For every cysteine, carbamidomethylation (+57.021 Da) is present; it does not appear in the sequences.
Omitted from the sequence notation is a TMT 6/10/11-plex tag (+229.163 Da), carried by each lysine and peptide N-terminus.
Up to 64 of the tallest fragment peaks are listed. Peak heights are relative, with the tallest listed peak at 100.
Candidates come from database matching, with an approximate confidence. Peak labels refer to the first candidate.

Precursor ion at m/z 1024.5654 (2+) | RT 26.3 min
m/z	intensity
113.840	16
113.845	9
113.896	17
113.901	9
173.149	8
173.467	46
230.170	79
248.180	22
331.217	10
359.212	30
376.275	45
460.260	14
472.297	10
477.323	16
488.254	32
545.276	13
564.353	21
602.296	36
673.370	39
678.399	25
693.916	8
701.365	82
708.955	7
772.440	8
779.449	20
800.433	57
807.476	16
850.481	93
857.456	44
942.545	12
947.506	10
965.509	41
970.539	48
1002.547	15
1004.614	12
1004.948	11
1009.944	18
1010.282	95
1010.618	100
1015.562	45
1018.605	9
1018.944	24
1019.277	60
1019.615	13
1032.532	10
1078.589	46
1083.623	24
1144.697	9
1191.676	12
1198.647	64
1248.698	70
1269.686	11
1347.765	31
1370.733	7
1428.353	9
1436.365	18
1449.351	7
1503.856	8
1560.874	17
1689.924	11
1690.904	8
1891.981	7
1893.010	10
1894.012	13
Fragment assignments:
- 376.28: y1
- 477.32: y2
- 564.35: y3
- 678.40: y4
- 779.45: y5
- 850.48: y6
- 965.51: y7
- 1078.59: y8
- 1191.68: y9
- 1248.70: y10
- 1347.77: y11
- 1503.86: y13
- 1560.87: y14
- 1689.92: y15
- 359.21: b1
- 488.25: b2
- 545.28: b3
- 602.30: b4
- 701.37: b5
- 800.43: b6
- 857.46: b7
- 970.54: b8
- 1083.62: b9
- 1198.65: b10
- 1269.69: b11
- 1370.73: b12
- 947.51: y7-H2O
- 331.22: a1
- 460.26: a2
- 673.37: a5
- 772.44: a6
- 942.55: a8
- 1015.56: prec-H2O 2+
- 230.17: tag ion
Sequence: EEGGVVGILDATNSTK, 0.99
Modifications: only the fixed ones
Molecular formula: C82[13C]8H152N20[15N]2O31
Explained intensity: 65%
Bond coverage: 15 of 15
From protein: fructose-2,6-bisphosphate 2-phosphatase (CTHT_0000660, G0RYV0)
Position in protein: 96-111

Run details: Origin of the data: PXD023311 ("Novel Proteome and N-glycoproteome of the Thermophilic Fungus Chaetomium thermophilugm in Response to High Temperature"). The sample under study is from Thermochaetoides thermophila. Conditions of this sample: strain: CGMCC 3.17990; material: mycelium; medium: CCM medium; time: 3 days growth; temperature: 30, 50 and 55 °C mixed in one TMT set; fraction: 11. The protease here was trypsin. Tandem mass spectra were obtained on Q Exactive Plus by means of HCD fragmentation.